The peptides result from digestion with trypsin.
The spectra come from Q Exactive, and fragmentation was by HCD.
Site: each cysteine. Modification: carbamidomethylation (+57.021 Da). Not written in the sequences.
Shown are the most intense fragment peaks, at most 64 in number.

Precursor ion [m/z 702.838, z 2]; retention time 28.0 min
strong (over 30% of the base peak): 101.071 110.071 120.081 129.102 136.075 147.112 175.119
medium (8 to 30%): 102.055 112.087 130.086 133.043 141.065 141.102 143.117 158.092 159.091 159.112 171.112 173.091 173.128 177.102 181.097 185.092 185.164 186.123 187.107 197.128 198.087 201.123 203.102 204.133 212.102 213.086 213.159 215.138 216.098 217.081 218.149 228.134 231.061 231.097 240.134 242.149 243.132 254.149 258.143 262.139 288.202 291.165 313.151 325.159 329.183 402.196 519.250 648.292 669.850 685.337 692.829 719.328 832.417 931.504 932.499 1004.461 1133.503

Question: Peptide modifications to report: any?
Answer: Yes, namely deamidation on N6.

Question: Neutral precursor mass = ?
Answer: In daltons, 1403.661, from (m/z − 1.00728) × 2.

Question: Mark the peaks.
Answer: 175.12 -> y1 +R | 519.25 -> y4 +TEN | 648.29 -> y5 +E | 719.33 -> y6 +A | 832.42 -> y7 +L | 1004.46 -> y9 +GN[Deamidated] | 1133.50 -> y10 +E | 158.09 -> y1-NH3 | 141.07 -> b2-H2O | 254.15 -> b3-H2O | 102.06 -> imm(E) | 112.09 -> imm(R-NH3)

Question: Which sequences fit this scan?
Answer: ASLEGN[Deamidated]LAETENR (prob. 98%)

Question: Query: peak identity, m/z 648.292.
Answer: You are looking at y5 at m/z 648.292, which corresponds to the last 5 residues (ETENR), charge 1+.

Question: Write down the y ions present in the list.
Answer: y1, y4, y5, y6, y7, y9 and y10.